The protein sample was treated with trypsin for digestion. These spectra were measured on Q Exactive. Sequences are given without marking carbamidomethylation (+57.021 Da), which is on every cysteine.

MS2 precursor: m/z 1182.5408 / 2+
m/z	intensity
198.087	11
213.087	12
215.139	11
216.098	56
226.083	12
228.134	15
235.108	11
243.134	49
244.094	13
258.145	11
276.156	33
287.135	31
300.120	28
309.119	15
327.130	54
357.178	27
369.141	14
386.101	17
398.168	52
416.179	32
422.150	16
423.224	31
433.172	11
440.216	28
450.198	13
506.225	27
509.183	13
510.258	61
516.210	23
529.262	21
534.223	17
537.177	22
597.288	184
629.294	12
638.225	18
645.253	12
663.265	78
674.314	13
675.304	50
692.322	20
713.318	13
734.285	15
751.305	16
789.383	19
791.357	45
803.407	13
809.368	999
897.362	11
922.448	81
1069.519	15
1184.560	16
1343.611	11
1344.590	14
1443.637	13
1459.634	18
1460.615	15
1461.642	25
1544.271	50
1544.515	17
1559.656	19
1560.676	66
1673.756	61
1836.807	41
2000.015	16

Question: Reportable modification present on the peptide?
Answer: No, there is none to report.

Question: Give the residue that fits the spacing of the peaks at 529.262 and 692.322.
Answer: The gap comes to 163.060. The residue that fits is tyrosine (Y), residue mass 163.063.

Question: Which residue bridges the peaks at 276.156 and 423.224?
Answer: The gap is 147.068, which matches phenylalanine (F), residue mass 147.068.

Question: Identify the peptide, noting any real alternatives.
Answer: IENTAYLTDCNFIPDSSFEK
Assignment confidence: firm

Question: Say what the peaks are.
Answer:
mz,ion
198.087,internal NT-18
213.087,internal PD
215.139,a(2)
216.098,internal NT
226.083,internal EN-18
235.108,internal AY
243.134,b(2)
244.094,internal EN
258.145,y(2)-18
276.156,y(2)
287.135,internal NTA
300.120,internal PDS
357.178,b(3)
416.179,internal ENTA
422.150,internal CNF
423.224,y(3)
440.216,b(4)-18
450.198,internal NTAY
510.258,y(4)
529.262,b(5)
534.223,internal PDSSF
537.177,internal DCNF
597.288,y(5)
663.265,internal PDSSFE
674.314,b(6)-18
675.304,b(6)-17
692.322,b(6)
791.357,y(7)-18
809.368,y(7)
922.448,y(8)
1069.519,y(9)
1559.656,y(13)
1836.807,b(16)-18